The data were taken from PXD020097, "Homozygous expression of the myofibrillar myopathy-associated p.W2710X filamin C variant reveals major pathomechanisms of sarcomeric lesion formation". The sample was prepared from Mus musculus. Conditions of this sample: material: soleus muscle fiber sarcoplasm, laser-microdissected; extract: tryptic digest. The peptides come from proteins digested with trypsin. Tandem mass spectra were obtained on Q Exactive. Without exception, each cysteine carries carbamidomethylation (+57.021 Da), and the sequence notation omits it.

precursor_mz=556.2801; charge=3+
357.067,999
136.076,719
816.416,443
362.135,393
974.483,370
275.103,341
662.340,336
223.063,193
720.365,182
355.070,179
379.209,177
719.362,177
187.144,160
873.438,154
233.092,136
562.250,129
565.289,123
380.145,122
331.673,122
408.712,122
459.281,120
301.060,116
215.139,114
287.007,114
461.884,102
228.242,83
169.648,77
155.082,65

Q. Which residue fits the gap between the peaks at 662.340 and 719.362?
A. The residue matching the gap of 57.022 is glycine (G), residue mass 57.021.

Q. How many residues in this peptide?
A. Its length is 15 residues.

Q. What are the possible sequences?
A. [Acetyl]-SYSVTLTGPGPWGFR
ID confidence: 0.99
Next best: none

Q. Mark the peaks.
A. 136.076: imm Y; 816.416: y7; 362.135: b3-H2O; 974.483: y9; 275.103: b2-H2O; 662.340: y5; 379.209: y3; 719.362: y6; 187.144: internal TL-CO; 873.438: y8; 562.250: b5-H2O; 565.289: y4; 380.145: b3; 331.673: y5++; 408.712: y7++; 215.139: internal TL; 155.082: internal GP

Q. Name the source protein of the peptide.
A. LIM domain-binding protein 3 (Ldb3, Q9JKS4), residues 2 to 16.

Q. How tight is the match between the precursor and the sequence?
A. Calculated m/z: 556.2790; error: +2.0 ppm.

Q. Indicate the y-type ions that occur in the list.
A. y3, y4, y5, y6, y7, y8 and y9.

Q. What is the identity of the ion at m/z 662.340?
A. m/z 662.340 represents y5, namely the last 5 residues (PWGFR), charge 1+.